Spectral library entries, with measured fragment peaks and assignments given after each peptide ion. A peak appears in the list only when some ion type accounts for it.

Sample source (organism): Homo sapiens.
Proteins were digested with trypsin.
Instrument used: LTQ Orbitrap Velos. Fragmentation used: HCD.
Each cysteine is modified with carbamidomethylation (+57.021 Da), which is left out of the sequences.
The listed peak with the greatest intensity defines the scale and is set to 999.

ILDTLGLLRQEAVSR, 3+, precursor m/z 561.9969
101.071=48 (imm. Q)
102.055=147 (imm. E)
112.087=46 (imm. R-NH3)
158.092=64 (y1-NH3)
175.118=333 (y1)
199.180=999 (a2)
227.174=302 (b2)
245.123=66 (y2-NH3)
258.144=83 (AVS internal)
312.154=95 (LDT-H2O internal)
330.164=82 (LDT internal)
342.201=70 (b3)
387.186=55 (DTLG internal)
432.254=115 (y4)
564.824=112 (y10^2)
621.369=59 (y11^2)
621.867=63 (y11^2 13C)
671.891=183 (y12^2)
689.353=108 (y6)
729.403=473 (y13^2)
785.943=200 (y14^2)
786.447=226 (y14^2 13C)
828.426=81 (y7-NH3)
941.515=78 (y8-NH3)
1111.617=114 (y10-NH3)
Assignment confidence: very high

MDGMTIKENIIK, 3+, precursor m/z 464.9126
102.055=47 (imm. E)
104.053=999 (imm. M)
129.102=393 (y1-H2O)
130.086=227 (y1-NH3)
147.112=336 (y1)
187.144=63 (y3^2)
219.080=72 (a2)
228.133=31 (NI internal)
242.186=61 (y2-H2O)
247.074=67 (b2)
260.196=122 (y2)
290.115=23 (GMT internal)
304.095=48 (b3)
357.174=51 (ENI internal)
405.144=53 (DGMT internal)
485.271=72 (IKEN internal)
573.830=32 (y10^2)
598.353=85 (y5-H2O)
616.364=77 (y5)
631.343=23 (y11^2)
631.845=34 (y11^2 13C)
744.456=163 (y6)
857.545=51 (y7)
958.592=96 (y8)
Assignment confidence: very high

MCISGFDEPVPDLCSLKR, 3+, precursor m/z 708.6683
102.055=129 (imm. E)
104.053=260 (imm. M)
120.081=518 (imm. F)
133.043=54 (imm. C(cam))
169.133=129 (PV-CO internal)
175.118=204 (y1)
177.102=42 (GF-CO internal)
197.128=95 (PV internal)
201.122=206 (IS internal)
205.096=51 (GF internal)
213.086=83 (PD internal)
229.117=91 (DL internal)
245.076=117 (DE internal)
264.082=100 (a2)
292.077=477 (b2)
320.123=52 (GFD internal)
405.160=61 (b3)
407.155=98 (SGFD internal)
494.763=164 (y8^2)
592.823=57 (y10^2)
663.359=98 (y5)
776.442=195 (y6)
811.304=45 (b7)
891.472=80 (y7)
940.348=58 (b8)
988.520=999 (y8)
1087.589=51 (y9)
1184.641=332 (y10)
1313.679=61 (y11)
Assignment confidence: very high